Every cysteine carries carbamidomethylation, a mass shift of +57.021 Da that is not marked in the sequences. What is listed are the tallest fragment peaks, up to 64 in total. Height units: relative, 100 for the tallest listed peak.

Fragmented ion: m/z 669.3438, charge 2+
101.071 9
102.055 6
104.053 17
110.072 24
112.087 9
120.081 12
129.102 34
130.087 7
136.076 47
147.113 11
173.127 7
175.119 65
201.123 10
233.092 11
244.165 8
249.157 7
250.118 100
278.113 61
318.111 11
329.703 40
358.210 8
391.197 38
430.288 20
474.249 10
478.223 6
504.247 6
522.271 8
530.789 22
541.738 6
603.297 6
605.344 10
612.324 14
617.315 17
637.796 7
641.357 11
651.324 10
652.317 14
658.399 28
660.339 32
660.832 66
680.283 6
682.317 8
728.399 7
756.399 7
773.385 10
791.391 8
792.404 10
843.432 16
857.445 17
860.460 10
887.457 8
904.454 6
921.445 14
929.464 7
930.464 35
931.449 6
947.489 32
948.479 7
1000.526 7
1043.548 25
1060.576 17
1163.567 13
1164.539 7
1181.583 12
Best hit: NYLSSDVEVRR (99%)
Precursor error: -0.4 ppm; Bond coverage: 7 of 10; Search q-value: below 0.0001
Annotated peaks: y1 at 175.119, y3 at 430.288, y5 at 658.399, y5++ at 329.703, y7 at 860.460, y8 at 947.489, y8++ at 474.249, y9 at 1060.576, y9++ at 530.789, y10++ at 612.324, b2 at 278.113, b3 at 391.197, b6 at 680.283, b10 at 1163.567, y6-NH3 at 756.399, y7-NH3 at 843.432, y8-NH3 at 930.464, y9-NH3 at 1043.548, a2 at 250.118, precursor-H2O++ at 660.339, precursor-NH3++ at 660.832, internal-LS-CO at 173.127, internal-LS at 201.123, imm. E at 102.055, imm. R-NH3 at 112.087, imm. Y at 136.076

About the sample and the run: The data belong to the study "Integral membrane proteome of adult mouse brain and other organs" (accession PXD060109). Biological source: Mus musculus. Proteolysis was carried out with trypsin.